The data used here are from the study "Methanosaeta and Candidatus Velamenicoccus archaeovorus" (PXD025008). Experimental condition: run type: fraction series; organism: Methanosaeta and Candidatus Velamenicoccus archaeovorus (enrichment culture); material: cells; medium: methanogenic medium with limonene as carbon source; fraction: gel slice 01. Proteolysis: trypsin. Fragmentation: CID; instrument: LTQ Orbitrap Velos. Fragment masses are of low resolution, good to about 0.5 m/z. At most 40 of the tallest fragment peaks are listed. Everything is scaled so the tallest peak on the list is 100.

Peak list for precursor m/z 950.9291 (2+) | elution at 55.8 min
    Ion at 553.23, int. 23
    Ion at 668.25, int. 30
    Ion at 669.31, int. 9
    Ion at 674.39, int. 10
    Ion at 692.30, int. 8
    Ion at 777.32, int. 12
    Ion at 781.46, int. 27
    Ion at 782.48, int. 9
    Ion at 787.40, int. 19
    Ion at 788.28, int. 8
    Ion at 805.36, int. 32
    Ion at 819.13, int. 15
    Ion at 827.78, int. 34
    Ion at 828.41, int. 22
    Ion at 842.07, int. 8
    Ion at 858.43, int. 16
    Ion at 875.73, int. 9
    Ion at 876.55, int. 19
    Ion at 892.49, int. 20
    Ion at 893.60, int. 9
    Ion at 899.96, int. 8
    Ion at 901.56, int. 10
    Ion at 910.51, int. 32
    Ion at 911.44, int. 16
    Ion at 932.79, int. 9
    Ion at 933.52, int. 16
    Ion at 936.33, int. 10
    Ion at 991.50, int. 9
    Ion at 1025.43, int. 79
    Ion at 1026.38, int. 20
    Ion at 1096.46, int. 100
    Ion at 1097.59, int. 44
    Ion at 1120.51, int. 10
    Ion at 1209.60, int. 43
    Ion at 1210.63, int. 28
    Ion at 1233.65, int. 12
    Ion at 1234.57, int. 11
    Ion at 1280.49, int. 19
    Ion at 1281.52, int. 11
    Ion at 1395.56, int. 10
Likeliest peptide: VFSGDDALADEIDDQYK (very high, 99%)
Modified residues: none; Formula: C82H121N19O33; Calculated monoisotopic mass: 1899.8374 Da; Error: +3.3 ppm; Explained intensity: 86%; Bonds covered: 11 of 16
What each peak is: y4 553.23, y5 668.25, y5 13C 669.31, b7-H2O 674.39, b7 692.30, a8 777.32, y6 781.46, y6 13C 782.48, b8-H2O 787.40, b8-H2O 13C 788.28, b8 805.36, y15++ 827.78, b9-H2O 858.43, b9 876.55, y7-H2O or y16-H2O++ 892.49, y16++ 901.56, y7 910.51, y7 13C 911.44, b10 991.50, y8 1025.43, y8 13C 1026.38, y9 1096.46, y9 13C 1097.59, b11 1120.51, y10 1209.60, y10 13C 1210.63, b12 1233.65, y11 1280.49, y11 13C 1281.52, y12 1395.56